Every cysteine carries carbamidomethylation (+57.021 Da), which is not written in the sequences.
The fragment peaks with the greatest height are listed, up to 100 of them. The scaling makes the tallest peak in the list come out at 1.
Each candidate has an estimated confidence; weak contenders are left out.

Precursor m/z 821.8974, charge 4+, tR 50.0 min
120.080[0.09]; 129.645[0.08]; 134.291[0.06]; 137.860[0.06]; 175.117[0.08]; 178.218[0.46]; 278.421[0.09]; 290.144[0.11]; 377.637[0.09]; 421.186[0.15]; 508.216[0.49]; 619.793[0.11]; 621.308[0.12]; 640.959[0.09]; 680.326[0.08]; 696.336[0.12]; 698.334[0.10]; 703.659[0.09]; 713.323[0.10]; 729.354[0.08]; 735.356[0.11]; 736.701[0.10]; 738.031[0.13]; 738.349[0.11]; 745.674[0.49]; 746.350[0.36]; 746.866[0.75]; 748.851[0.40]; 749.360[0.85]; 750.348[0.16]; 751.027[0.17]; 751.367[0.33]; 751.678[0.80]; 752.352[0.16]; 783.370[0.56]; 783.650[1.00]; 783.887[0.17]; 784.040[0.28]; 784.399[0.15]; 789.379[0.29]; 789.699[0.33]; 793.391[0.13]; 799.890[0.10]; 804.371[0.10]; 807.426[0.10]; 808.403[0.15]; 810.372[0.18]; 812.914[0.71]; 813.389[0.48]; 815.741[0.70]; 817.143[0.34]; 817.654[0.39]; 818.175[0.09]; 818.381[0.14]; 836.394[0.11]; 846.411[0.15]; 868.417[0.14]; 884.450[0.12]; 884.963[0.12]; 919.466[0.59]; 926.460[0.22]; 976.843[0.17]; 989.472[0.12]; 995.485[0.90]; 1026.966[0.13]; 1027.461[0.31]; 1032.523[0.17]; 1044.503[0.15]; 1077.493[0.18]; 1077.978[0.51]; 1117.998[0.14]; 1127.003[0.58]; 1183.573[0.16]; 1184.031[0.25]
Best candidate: HLYFLHYEYEPAADSTDVTLVAQLSMDR - 90%
PTMs: none | Monoisotopic mass: 3283.5496 Da | Intensity explained: 35% | Termini: one end was not made by the enzyme | Order not shown by the fragments: H1-E10, A12-D17, V18-T19, V21-A22
Identified fragments: immonium F = 120.080, y1 = 175.117, y2 = 290.144, y3 = 421.186, y4 = 508.216, y5 = 621.308, b10(2+) = 698.334, b11(2+) = 746.866, y6 = 749.360, b19(3+) = 751.678, b20(3+) = 789.379, b6-H2O = 793.391, prec-NH3(4+) = 817.654, y8 = 919.466, b24(3+) = 926.460, b17(2+) = 1026.966, b17(2+)+i = 1027.461, y9 = 1032.523, b19-H2O(2+) = 1117.998, b19(2+) = 1127.003, b20(2+) = 1183.573

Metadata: Sample details: run type: standard; material: synthetic tryptic peptide pool. Instrument: Orbitrap Fusion ETD; fragmentation: HCD. The sample consists of synthetic peptides.